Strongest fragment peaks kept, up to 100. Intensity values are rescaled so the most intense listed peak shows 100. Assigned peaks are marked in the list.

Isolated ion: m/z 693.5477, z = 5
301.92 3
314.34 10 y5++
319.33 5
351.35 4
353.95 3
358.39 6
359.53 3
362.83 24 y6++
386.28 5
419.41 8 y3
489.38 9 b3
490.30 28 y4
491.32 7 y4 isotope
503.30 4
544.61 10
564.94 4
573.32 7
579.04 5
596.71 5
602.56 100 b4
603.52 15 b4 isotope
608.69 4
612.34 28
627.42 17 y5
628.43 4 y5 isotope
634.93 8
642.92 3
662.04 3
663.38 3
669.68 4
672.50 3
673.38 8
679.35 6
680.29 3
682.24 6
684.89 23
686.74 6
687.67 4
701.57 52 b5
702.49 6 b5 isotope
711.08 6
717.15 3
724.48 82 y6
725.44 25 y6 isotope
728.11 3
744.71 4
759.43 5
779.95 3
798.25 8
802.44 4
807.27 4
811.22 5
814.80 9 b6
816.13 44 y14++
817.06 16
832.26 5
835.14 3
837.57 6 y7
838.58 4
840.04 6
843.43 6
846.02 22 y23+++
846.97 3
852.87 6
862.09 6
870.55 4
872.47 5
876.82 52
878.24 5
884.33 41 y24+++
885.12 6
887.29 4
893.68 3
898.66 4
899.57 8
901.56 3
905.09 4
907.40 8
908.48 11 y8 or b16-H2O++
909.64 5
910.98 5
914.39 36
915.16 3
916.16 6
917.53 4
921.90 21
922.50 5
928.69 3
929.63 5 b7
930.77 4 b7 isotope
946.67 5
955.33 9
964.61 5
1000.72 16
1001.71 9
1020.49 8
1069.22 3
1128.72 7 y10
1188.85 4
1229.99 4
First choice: [TMT6plex]-TTGIVLDSGDGVTHNVPIYEGYALPHAIMR plus a calcium ion in place of two protons (+37.947 Da), site not determined
Reliability: 90%
Other possibilities: n/a
Measured neutral mass: 3462.702 Da

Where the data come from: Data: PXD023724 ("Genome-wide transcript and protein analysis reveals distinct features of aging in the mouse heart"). The biological material was derived from Mus musculus. The proteins had been digested by trypsin. The fragmentation method was CID, and the measurements were made on Orbitrap Fusion. Fragment m/z values are accurate only to about 0.5.